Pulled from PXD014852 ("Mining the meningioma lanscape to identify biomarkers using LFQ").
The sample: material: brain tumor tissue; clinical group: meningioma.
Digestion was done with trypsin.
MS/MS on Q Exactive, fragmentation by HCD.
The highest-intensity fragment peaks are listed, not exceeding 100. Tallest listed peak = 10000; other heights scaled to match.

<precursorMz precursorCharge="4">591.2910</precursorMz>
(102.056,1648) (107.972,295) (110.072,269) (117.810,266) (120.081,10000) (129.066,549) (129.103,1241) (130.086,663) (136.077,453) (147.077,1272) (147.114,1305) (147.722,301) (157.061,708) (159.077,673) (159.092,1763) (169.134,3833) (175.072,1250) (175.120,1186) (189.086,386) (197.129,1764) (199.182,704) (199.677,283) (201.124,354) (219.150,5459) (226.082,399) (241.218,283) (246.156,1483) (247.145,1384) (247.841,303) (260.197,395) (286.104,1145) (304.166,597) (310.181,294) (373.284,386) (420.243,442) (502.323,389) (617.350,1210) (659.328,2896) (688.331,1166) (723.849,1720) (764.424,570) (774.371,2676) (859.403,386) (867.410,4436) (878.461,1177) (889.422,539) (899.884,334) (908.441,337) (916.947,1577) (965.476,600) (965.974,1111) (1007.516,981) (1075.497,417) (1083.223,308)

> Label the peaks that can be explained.
- y1 +R, 175.120
- y2 +A, 246.156
- y5 +HFE, 659.328
- y11^2, 688.331
- y12^2 +A, 723.849
- y13^2 +T, 774.371
- y14^2 +W, 867.410
- y15^2 +V, 916.947
- y16^2 +P, 965.476
- b2 +FV, 247.145
- b3 +G, 304.166
- y15-NH3^2, 908.441
- a2, 219.150
- PV-CO internal, 169.134
- PV internal, 197.129
- immonium E, 102.056
- immonium H, 110.072
- immonium F, 120.081
- immonium Y, 136.077
- immonium W, 159.092
- y16^2 iso1, 965.974

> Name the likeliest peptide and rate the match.
1. FVGEPVWTAYNRPADHFEAR (confidence 99%)

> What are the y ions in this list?
y1, y2, y5, y11, y12, y13, y14, y15 and y16.